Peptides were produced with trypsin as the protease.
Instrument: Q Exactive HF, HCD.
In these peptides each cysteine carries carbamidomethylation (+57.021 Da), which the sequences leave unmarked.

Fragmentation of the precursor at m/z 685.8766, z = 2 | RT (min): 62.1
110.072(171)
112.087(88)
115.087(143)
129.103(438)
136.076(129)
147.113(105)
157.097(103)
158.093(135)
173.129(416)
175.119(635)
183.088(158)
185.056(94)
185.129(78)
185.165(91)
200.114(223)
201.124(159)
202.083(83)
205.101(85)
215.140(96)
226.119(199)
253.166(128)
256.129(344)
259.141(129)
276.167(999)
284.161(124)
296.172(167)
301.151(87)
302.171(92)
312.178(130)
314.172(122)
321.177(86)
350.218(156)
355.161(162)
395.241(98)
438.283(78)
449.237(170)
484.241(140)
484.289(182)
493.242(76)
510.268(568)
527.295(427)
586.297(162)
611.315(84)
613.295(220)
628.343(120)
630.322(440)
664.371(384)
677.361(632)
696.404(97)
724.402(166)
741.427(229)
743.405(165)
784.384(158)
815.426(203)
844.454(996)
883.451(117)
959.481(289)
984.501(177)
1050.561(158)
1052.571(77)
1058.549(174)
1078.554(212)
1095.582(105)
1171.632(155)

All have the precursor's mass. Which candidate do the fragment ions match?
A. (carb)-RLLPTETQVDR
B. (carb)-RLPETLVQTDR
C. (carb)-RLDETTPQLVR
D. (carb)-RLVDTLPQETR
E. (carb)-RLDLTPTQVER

The answer is D, (carb)-RLVDTLPQETR.

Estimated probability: 0.90
Matched peaks: 175.12 y1+ +R, 276.17 y2+ +T, 630.32 y5+ +PQE, 743.41 y6+ +L, 844.45 y7+ +T, 959.48 y8+ +D, 1058.55 y9+ +V, 1171.63 y10+ +L, 200.11 b1+ +(carb)-R, 527.30 b4+ +LVD, 628.34 b5+ +T, 741.43 b6+ +L, 1095.58 b9+ +PQE, 158.09 y1-NH3+, 259.14 y2-NH3+, 613.30 y5-NH3+, 296.17 b2-NH3+, 395.24 b3-NH3+, 510.27 b4-NH3+, 611.32 b5-NH3+, 724.40 b6-NH3+, 1078.55 b9-NH3+, 677.36 precursor-NH3++, 215.14 int. TL, 226.12 int. PQ, 355.16 int. PQE, 112.09 Imm-R-NH3